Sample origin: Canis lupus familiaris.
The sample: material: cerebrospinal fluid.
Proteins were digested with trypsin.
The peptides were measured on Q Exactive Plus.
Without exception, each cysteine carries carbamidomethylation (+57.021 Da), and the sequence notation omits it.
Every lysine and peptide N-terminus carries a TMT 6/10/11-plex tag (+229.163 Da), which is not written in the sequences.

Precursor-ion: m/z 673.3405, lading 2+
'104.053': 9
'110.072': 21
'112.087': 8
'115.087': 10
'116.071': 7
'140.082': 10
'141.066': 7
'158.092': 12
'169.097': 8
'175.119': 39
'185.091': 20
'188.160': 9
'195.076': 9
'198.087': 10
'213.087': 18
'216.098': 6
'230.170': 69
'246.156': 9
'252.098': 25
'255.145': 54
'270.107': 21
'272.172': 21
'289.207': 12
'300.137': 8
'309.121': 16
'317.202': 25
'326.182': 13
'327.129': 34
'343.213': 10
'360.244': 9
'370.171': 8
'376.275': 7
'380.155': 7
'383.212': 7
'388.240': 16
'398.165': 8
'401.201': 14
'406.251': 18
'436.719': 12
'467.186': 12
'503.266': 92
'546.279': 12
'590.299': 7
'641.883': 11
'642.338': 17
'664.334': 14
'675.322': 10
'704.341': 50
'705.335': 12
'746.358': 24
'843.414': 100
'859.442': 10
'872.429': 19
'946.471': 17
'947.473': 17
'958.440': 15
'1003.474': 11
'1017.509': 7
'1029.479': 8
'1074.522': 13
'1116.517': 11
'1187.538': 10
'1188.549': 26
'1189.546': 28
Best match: SAN(deam)SNPAMAPR [0.99]
Chemical formula: C52[13C]4H93N16[15N]O19S
Theoretical neutral mass: 1344.6659 Da
Mass error: +0.4 ppm
Bonds covered: 9 of 10
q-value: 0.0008
Protein: Somatostatin (SST, P49670)
Protein's organism: Canis lupus
Measured neutral mass: 1344.666 Da
Fragment assignments:
'104.053': 9 (immonium M)
'110.072': 21 (n/a)
'112.087': 8 (immonium R-17)
'115.087': 10 (n/a)
'116.071': 7 (n/a)
'140.082': 10 (n/a)
'141.066': 7 (n/a)
'158.092': 12 (y1-17)
'169.097': 8 (internal-PA)
'175.119': 39 (y1)
'185.091': 20 (n/a)
'188.160': 9 (n/a)
'195.076': 9 (n/a)
'198.087': 10 (n/a)
'213.087': 18 (n/a)
'216.098': 6 (n/a)
'230.170': 69 (tag ion)
'246.156': 9 (n/a)
'252.098': 25 (n/a)
'255.145': 54 (y2-17)
'270.107': 21 (n/a)
'272.172': 21 (y2)
'289.207': 12 (a1)
'300.137': 8 (internal-PAM)
'309.121': 16 (n/a)
'317.202': 25 (b1)
'326.182': 13 (y3-17)
'327.129': 34 (n/a)
'343.213': 10 (y3)
'360.244': 9 (a2)
'370.171': 8 (internal-SNPA)
'376.275': 7 (n/a)
'380.155': 7 (n/a)
'383.212': 7 (n/a)
'388.240': 16 (b2)
'398.165': 8 (n/a)
'401.201': 14 (n/a)
'406.251': 18 (n/a)
'436.719': 12 (n/a)
'467.186': 12 (n/a)
'503.266': 92 (b3)
'546.279': 12 (n/a)
'590.299': 7 (b4)
'641.883': 11 (n/a)
'642.338': 17 (y6)
'664.334': 14 (precursor-18(2+))
'675.322': 10 (n/a)
'704.341': 50 (b5)
'705.335': 12 (n/a)
'746.358': 24 (n/a)
'843.414': 100 (y8)
'859.442': 10 (n/a)
'872.429': 19 (b7)
'946.471': 17 (n/a)
'947.473': 17 (n/a)
'958.440': 15 (y9)
'1003.474': 11 (b8)
'1017.509': 7 (n/a)
'1029.479': 8 (y10)
'1074.522': 13 (n/a)
'1116.517': 11 (n/a)
'1187.538': 10 (n/a)
'1188.549': 26 (n/a)
'1189.546': 28 (n/a)